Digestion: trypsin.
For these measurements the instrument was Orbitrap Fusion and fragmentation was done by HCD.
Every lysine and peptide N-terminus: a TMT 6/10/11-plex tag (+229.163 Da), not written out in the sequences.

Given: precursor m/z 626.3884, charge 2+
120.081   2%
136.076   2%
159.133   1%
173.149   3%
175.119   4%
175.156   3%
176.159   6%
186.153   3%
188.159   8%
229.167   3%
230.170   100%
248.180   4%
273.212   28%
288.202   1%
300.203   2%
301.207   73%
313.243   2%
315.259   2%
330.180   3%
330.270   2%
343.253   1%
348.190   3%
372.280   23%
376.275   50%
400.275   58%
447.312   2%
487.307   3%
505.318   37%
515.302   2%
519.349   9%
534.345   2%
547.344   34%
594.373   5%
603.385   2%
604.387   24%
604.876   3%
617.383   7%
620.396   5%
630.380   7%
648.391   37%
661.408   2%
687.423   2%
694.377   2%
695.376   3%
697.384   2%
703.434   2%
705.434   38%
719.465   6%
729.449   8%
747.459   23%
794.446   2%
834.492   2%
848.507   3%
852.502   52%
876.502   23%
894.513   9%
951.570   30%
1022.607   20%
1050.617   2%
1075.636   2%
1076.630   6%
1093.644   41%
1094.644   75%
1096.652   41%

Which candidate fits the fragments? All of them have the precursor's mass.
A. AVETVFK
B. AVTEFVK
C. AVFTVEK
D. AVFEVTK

The answer is C.

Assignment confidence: 0.99
What each peak is: y1 at 376.275; y2 at 505.318; y3 at 604.387; y4 at 705.434; y5 at 852.502; y6 at 951.570; b1 at 301.207; b2 at 400.275; b3 at 547.344; b4 at 648.391; b5 at 747.459; b6 at 876.502; y2-H2O at 487.307; y4-H2O at 687.423; y5-H2O at 834.492; b4-H2O at 630.380; b5-H2O at 729.449; a1 at 273.212; a2 at 372.280; a3 at 519.349; a4 at 620.396; a5 at 719.465; a6 at 848.507; parent-H2O^2+ at 617.383; internal-VFT-H2O at 330.180; internal-VFT at 348.190; F immonium at 120.081; intact tag at 230.170